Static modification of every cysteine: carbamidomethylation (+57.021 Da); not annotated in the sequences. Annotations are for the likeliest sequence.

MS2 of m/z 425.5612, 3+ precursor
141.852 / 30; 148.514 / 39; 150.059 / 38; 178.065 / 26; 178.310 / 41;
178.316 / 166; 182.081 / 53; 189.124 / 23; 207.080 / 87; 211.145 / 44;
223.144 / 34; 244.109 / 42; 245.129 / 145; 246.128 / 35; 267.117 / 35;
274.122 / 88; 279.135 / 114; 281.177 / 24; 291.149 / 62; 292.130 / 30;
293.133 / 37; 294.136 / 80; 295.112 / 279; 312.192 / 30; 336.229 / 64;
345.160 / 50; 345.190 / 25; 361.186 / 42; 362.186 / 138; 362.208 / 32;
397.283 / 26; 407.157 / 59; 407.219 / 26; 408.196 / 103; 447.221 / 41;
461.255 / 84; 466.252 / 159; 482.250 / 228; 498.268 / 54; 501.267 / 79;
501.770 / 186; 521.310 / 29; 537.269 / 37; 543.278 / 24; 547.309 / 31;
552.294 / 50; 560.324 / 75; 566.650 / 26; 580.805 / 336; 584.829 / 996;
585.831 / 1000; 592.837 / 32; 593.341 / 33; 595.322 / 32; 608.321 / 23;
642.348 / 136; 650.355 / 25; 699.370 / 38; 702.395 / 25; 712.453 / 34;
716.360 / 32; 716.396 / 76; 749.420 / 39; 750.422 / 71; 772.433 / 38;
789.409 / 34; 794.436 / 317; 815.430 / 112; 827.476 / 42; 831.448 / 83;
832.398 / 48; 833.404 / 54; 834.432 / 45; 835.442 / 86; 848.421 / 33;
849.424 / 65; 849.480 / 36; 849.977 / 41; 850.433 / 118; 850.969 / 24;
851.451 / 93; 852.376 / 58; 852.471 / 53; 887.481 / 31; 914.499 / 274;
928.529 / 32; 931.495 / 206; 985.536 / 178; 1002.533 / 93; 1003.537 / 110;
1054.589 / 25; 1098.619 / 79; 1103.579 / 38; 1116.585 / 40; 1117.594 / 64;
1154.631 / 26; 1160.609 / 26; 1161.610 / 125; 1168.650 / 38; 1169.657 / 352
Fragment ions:
- y2 +GL, 189.124
- y5 +HAT, 498.268
- y6 +P, 595.322
- y8 +VH, 831.448
- z4, 345.190
- z5 +H, 482.250
- z7 +HP, 716.360
- z8 +V, 815.430
- z9 +V, 914.499
- z10 +A, 985.536
- z11 +L, 1098.619
- b2 +CL, 274.122
- b3 +A, 345.160
- c1 +C, 178.065
- c2 +L, 291.149
- c3 +A, 362.186
- c4 +V, 461.255
- c5 +V, 560.324
- c7 +HP, 794.436
- c8 +H, 931.495
- c8++, 466.252
- c9 +A, 1002.533
- c9++, 501.770
- c10 +T, 1103.579
- c10++, 552.294
- c11 +G, 1160.609
- c11++, 580.805
- y8-H2O++, 407.219
- a2, 246.128
- c9 M+1, 1003.537
Possible peptides:
1. CLAVVHPHATGL [0.99]
Mods: only the fixed ones; Elemental formula: C56H91N17O15S; Error: +1.3 ppm; Bonds covered: 11 of 11; Protein's organism: Homo sapiens; Observed mass: 1273.662 Da; Residues whose order the peaks leave open: none

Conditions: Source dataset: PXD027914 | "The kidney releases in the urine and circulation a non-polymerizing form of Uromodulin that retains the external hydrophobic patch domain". Organism(s): Homo sapiens. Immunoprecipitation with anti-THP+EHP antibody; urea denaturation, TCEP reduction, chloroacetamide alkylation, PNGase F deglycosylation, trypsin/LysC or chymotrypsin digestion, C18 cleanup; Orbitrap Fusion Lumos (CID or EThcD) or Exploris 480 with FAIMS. Sample details: method: Orbitrap Fusion Lumos, chymotrypsin digest, EThcD. The enzyme used for digestion was chymotrypsin. How were the ions fragmented? By EThcD.